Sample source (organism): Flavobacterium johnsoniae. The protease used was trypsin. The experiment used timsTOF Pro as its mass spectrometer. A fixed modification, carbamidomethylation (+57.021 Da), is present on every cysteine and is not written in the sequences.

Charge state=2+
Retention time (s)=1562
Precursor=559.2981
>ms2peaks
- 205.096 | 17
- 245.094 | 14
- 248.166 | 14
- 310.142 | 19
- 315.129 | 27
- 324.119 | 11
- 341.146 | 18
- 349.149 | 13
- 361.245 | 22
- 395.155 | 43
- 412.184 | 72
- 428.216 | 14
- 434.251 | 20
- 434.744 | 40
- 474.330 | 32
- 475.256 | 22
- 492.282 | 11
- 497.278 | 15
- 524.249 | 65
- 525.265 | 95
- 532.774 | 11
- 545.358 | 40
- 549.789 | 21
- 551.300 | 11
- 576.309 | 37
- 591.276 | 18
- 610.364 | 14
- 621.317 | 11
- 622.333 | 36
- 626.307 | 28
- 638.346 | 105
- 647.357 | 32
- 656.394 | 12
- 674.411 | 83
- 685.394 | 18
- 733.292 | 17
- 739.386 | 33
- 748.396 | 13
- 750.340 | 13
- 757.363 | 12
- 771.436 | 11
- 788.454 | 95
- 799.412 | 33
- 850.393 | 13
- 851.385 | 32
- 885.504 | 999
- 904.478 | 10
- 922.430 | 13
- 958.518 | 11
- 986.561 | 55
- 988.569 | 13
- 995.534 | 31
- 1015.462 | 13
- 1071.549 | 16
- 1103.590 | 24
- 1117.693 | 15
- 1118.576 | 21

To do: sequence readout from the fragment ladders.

At charge 2+, a precursor m/z of 559.2981 gives a neutral mass of 1116.582 Da.

We read the y series from the C-terminus, starting from water plus a proton (19.018):
y? 361.245: +342.227 = residues left unassigned
y? 474.330: +113.085 = L/I
y? 545.358: +71.028 = A
y? 674.411: +129.053 = E
y? 788.454: +114.043 = N
y? 885.504: +97.050 = P
y? 986.561: +101.057 = T
Interval from the last y ion to the full peptide (MH+): 131.03 = M

Putting the steps together: MTPNEAL<gap 342.227>. This is not a full sequence. I and L are not distinguished.

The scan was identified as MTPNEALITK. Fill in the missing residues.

342.227 = ITK (calculated 342.227)
Whole peptide: calculated 1116.585 Da, measured 1116.582.

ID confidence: 99%
Annotation:
361.245 → y3
474.330 → y4
545.358 → y5
674.411 → y6
788.454 → y7
885.504 → y8
986.561 → y9
757.363 → b7
656.394 → y6-H2O
771.436 → y7-NH3
434.251 → y8-H2O 2+
434.744 → y8-NH3 2+
315.129 → internal NEA
341.146 → internal PNE
412.184 → internal PNEA
428.216 → internal NEAL
525.265 → internal PNEAL